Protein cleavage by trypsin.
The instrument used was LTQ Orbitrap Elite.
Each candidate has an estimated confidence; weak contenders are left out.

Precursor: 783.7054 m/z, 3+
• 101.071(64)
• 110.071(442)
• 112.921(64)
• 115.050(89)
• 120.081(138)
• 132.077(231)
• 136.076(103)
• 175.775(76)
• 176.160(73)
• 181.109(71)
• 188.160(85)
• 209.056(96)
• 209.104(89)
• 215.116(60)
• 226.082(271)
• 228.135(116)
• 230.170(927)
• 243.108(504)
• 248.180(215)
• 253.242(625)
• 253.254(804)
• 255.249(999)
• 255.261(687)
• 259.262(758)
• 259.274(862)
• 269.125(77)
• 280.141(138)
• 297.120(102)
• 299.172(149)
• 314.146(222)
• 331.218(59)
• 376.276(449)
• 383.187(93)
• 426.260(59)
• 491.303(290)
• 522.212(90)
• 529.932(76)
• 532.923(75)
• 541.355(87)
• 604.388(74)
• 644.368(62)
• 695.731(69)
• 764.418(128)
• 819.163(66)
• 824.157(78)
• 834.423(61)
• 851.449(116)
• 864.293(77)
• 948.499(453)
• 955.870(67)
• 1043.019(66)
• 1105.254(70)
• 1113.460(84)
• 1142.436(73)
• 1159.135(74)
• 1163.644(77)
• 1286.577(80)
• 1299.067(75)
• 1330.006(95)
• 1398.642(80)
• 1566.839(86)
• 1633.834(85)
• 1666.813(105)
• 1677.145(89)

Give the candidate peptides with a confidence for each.
NQAVQMAAHMGFDPSC(+57.02)IDK(+229.16), 0.99

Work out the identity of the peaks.
101.071 (imm. Q), 110.071 (imm. H), 120.081 (imm. F), 215.116 (a2), 226.082 (b2-NH3), 230.170 (intact tag), 243.108 (b2), 280.141 (internal AAH), 297.120 (b3-NH3), 299.172 (internal QAV), 314.146 (b3), 376.276 (y1), 491.303 (y2), 604.388 (y3), 764.418 (y4), 834.423 (y5-NH3), 851.449 (y5), 948.499 (y6), 1286.577 (b12)